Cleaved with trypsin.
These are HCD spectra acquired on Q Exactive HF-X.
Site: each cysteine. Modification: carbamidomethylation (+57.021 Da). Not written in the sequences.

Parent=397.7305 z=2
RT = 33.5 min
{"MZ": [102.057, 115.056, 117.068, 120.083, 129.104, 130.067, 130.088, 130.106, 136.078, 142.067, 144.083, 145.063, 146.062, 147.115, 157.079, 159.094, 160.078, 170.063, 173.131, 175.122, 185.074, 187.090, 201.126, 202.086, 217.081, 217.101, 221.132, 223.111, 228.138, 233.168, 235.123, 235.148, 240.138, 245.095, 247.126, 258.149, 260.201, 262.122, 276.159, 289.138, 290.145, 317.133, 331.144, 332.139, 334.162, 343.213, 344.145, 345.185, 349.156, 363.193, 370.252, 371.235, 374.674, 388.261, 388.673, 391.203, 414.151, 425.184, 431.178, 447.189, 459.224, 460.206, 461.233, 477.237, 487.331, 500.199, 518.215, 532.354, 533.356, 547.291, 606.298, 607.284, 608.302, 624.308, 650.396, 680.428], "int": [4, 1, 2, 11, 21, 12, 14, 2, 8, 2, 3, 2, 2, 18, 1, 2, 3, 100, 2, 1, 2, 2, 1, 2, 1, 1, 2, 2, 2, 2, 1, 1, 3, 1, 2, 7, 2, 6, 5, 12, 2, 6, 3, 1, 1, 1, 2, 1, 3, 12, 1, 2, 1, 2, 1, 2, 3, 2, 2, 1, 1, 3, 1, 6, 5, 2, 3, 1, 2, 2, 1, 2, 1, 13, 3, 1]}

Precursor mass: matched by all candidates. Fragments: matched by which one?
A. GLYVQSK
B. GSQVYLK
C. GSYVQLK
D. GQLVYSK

Selected: C, GSYVQLK. Matching the b and y ions to the spectrum gives 1 for A, 4 for B, 6 for C and 1 for D.

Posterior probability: 0.99
Labelled peaks: 117.07: a2, 129.10: y1-H2O, 130.09: y1-NH3, 130.11: y1-H2O iso1, 136.08: immonium Y, 145.06: b2, 147.12: y1, 260.20: y2, 370.25: y3-H2O, 371.24: y3-NH3, 388.26: y3, 487.33: y4, 650.40: y5